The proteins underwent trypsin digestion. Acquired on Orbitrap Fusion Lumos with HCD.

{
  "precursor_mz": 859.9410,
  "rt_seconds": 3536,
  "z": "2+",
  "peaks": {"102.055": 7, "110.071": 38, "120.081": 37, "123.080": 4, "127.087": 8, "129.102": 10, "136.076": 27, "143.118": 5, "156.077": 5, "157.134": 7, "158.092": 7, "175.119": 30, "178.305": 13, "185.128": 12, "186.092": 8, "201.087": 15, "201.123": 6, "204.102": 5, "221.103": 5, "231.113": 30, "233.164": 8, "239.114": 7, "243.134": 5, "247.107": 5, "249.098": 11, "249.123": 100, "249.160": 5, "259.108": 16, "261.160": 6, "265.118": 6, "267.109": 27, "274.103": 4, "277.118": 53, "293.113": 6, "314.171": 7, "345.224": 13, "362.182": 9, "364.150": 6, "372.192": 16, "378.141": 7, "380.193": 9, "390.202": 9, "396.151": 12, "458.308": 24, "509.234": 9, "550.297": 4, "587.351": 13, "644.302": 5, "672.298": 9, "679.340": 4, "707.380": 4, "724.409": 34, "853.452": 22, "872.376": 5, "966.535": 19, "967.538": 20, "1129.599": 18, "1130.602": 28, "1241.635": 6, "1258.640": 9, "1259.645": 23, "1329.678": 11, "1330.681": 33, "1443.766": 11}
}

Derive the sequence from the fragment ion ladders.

A precursor at m/z 859.9410 with charge 2+ means a neutral mass of 1717.867 Da.

Start at 19.018 (water plus a proton) and follow the y series from the C-terminus:
y1 175.119: +156.101 = R
y3 345.224: +170.105 = perhaps A + V, or G + L/I (order unknown)
y4 458.308: +113.084 = L/I
y5 587.351: +129.043 = E
y6 724.409: +137.058 = H
y7 853.452: +129.043 = E
y8 966.535: +113.083 = L/I
y9 1129.599: +163.064 = Y
y10 1258.640: +129.041 = E
y11 1329.678: +71.038 = A
Going from the last y ion to the whole peptide (MH+): 389.20 = a gap that this step does not resolve

b series, N-terminal end first, starting from the mass of a proton (1.007):
b2 277.118: +276.111 = perhaps E + F (order unknown)
b3 390.202: +113.084 = L/I

These singly charged ions give only part of the sequence: [gap 276.111]LAEYLEHEL[gap 170.105]R. Mass does not tell L from I, so L stands for either.

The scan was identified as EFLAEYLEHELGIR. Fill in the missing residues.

Gap 276.111 -> EF (276.111)
Gap 170.105 -> GI (170.106)
The peptide's calculated mass is 1717.868 Da.

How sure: very strong, 99%
Assignments: 249.123 a(2), 277.118 b(2), 110.071 imm(H), 120.081 imm(F), 724.409 y(6), 175.119 y(1), 267.109 internal EH, 136.076 imm(Y), 458.308 y(4), 853.452 y(7), 967.538 y(8) isotope, 966.535 y(8), 1129.599 y(9), 259.108 b(2)-H2O, 372.192 b(3)-H2O, 201.087 internal AE, 587.351 y(5), 345.224 y(3), 185.128 internal LA, 396.151 internal EHE, 1329.678 y(11), 249.098 internal EH-H2O, 390.202 b(3), 362.182 internal LEH-H2O, 1258.640 y(10), 380.193 internal LEH, 509.234 internal LEHE, 233.164 internal FL-CO, 239.114 internal EH-CO, 158.092 y(1)-NH3, 102.055 a(1), 157.134 internal LA-CO, 314.171 internal LAE, 378.141 internal EHE-H2O, 261.160 internal FL, 265.118 internal EY-CO, 293.113 internal EY, 364.150 internal AEY, 243.134 internal LE, 707.380 y(6)-NH3